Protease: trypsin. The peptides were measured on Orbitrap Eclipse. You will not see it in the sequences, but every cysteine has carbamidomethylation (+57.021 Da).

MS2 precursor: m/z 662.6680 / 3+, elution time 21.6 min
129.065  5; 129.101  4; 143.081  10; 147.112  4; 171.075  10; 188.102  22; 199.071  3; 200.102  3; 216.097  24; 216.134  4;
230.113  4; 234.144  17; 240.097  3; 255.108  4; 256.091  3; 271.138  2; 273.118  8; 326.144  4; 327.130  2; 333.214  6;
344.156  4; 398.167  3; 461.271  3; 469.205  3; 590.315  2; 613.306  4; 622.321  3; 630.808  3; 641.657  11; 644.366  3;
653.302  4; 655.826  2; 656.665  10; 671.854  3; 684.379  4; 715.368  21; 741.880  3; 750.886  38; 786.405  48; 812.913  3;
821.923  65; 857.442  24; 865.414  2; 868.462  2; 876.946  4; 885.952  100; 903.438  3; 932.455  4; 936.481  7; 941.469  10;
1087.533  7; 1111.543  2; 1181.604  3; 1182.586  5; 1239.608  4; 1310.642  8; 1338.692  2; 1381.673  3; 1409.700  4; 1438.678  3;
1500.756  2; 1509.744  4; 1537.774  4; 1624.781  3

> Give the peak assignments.
y1 = 147.112 | y2 = 234.144 | y3 = 333.214 | y4 = 461.271 | y5 = 590.315 | y8 = 903.438 | y10 = 1087.533 | y11^2 = 622.321 | y12^2 = 671.854 | y13^2 = 715.368 | y14 = 1500.756 | y14^2 = 750.886 | y15^2 = 786.405 | y16^2 = 821.923 | y17^2 = 857.442 | y18^2 = 885.952 | y19^2 = 936.481 | b2 = 216.097 | b3 = 273.118 | b4 = 344.156 | b18^2 = 876.946 | y1-H2O = 129.101 | y2-H2O = 216.134 | y11-H2O^2 = 613.306 | y14-H2O^2 = 741.880 | y16-H2O^2 = 812.913 | b2-NH3 = 199.071 | b3-H2O = 255.108 | b3-NH3 = 256.091 | b4-H2O = 326.144 | b4-NH3 = 327.130 | b5-NH3 = 398.167 | b6-NH3 = 469.205 | a2 = 188.102 | parent-H2O^3 = 656.665 | internal GA = 129.065 | internal AA = 143.081 | internal GAA = 200.102 | internal TGA = 230.113 | internal GAAA = 271.138

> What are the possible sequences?
NTGAAAASVRPSPSEEQVSK
Probability: 99%

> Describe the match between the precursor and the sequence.
That is an error of +0.4 ppm, since the calculated m/z is 662.6677.

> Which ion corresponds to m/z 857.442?
m/z 857.442 is assigned as y17^2, that is, the last 17 residues (AAAASVRPSPSEEQVSK), charge 2+.

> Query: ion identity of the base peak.
The ion observed at m/z 885.952 is y18^2. It represents the last 18 residues (GAAAASVRPSPSEEQVSK), charge 2+.

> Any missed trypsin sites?
Zero.